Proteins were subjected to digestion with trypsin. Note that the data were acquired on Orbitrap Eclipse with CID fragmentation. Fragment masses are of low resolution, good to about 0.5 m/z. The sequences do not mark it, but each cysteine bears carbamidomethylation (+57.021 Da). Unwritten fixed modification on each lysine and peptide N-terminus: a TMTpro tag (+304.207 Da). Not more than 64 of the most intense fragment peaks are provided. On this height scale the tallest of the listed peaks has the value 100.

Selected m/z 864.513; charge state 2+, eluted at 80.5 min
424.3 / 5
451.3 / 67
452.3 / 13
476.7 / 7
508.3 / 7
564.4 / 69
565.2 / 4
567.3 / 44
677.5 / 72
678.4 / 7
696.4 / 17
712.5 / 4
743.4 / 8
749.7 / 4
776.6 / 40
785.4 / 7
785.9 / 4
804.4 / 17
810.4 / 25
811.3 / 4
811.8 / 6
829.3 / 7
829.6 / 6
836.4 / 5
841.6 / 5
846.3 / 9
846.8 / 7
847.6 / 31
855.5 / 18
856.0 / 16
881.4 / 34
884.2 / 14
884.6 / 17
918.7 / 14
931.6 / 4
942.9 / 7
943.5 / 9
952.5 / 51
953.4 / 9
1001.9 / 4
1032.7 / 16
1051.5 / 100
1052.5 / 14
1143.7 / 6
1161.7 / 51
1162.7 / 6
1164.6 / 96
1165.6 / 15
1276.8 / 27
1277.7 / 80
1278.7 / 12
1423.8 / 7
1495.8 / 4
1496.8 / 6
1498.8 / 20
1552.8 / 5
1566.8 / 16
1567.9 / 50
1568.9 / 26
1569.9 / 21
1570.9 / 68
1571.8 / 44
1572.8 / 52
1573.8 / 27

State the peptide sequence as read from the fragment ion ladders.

Precursor: m/z 864.513; charge: 2+; neutral mass: 1727.011 Da.

Start at 19.018 (water plus a proton) and follow the y series from the C-terminus:
y1 451.3: +432.3 = K(+304.21)
y2 564.4: +113.1 = L/I
y3 677.5: +113.1 = L/I
y4 776.6: +99.1 = V
y5 847.6: +71.0 = A
y6 918.7: +71.1 = A
y7 1032.7: +114.0 = N
y8 1161.7: +129.0 = E
y9 1276.8: +115.1 = D
Last y -> MH+ (whole peptide): 451.2 = F with the terminal +304.21

b series (read from the N-terminus; start 1.007, a proton):
b1 452.3: +451.3 = F with the terminal +304.21
b2 567.3: +115.0 = D
b3 696.4: +129.1 = E
b4 810.4: +114.0 = N
b5 881.4: +71.0 = A
b6 952.5: +71.1 = A
b7 1051.5: +99.0 = V
b8 1164.6: +113.1 = L/I
b9 1277.7: +113.1 = L/I
Step from the final b ion to the whole peptide (MH+ - H2O): 432.3 = K(+304.21)

This spectrum was matched to FDENAAVILK, which has a computed mass of 1727.011 Da. The masses do not tell L from I, so that choice is not read from the ladders.

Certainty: 0.99
Annotation: 451.3 is y1 | 452.3 is b1 | 564.4 is y2 | 565.2 is y2 iso1 | 567.3 is b2 | 677.5 is y3 | 696.4 is b3 | 776.6 is y4 | 810.4 is b4 | 811.3 is b4 iso1 | 829.6 is y5-H2O | 847.6 is y5 | 855.5 is p-H2O^2 | 881.4 is b5 | 918.7 is y6 | 952.5 is b6 | 953.4 is b6 iso1 | 1032.7 is y7 | 1051.5 is b7 | 1052.5 is b7 iso1 | 1143.7 is y8-H2O | 1161.7 is y8 | 1162.7 is y8 iso1 | 1164.6 is b8 | 1165.6 is b8 iso1 | 1276.8 is y9 | 1277.7 is b9 | 1278.7 is b9 iso1